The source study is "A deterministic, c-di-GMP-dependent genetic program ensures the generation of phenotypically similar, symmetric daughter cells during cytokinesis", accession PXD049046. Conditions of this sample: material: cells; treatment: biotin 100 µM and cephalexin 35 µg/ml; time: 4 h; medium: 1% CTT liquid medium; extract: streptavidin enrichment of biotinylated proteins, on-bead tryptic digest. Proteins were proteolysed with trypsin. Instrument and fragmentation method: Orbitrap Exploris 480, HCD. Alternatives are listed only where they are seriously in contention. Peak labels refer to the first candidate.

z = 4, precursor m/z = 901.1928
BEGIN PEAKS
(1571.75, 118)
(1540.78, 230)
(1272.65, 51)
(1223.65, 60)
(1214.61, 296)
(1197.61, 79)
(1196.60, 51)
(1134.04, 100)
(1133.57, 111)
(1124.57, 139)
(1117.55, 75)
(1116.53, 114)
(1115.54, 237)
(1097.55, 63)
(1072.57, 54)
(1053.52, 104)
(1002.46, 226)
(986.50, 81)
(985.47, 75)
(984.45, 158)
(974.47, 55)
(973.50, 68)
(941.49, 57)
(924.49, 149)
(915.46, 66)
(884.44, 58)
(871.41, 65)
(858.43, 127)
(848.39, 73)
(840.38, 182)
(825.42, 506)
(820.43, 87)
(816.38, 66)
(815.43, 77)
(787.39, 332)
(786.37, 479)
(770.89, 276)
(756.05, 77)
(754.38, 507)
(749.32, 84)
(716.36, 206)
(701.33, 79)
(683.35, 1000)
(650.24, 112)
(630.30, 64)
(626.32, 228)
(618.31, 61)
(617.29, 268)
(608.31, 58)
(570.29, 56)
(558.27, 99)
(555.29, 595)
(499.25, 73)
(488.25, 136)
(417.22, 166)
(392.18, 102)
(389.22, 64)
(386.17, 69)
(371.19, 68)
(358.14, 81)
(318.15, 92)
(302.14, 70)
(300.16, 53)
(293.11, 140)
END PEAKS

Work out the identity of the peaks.
293.11 = internal-YE, 300.16 = internal-VAE, 302.14 = y(3), 318.15 = internal-PGY, 358.14 = internal-GDNA, 371.19 = b(4), 386.17 = internal-GAEQ, 392.18 = internal-YEV, 417.22 = internal-VPGY, 488.25 = internal-PGYVA, 499.25 = b(5), 555.29 = y(5), 608.31 = y(6)-18, 617.29 = internal-PGYVAE, 626.32 = y(6), 630.30 = b(6), 683.35 = y(7), 701.33 = b(7), 754.38 = y(8), 770.89 = y(16)^2, 820.43 = y(17)^2, 825.42 = y(9), 924.49 = y(10), 984.45 = b(10)-18, 1002.46 = b(10), 1053.52 = y(11), 1097.55 = b(11)-18, 1115.54 = b(11), 1124.57 = y(12), 1196.60 = b(12)-18, 1214.61 = b(12), 1223.65 = y(13), 1540.78 = y(16), 1571.75 = b(16)

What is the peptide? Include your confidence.
- LGAEQMADSVLVGDNAYEVVPGYVAEVAAGAPRPEG - confident, 99%

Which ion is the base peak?
At m/z 683.35: y(7), corresponding to the last 7 residues (GAPRPEG), charge 1+.

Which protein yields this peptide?
Uncharacterized protein (BHS09_12770, A0AAE6FYV6), residues 97 to 132; the same sequence is also encoded elsewhere (other genes: 1).

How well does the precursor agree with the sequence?
The m/z calculates to 901.1924, so the error is +0.4 ppm.

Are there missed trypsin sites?
No missed sites.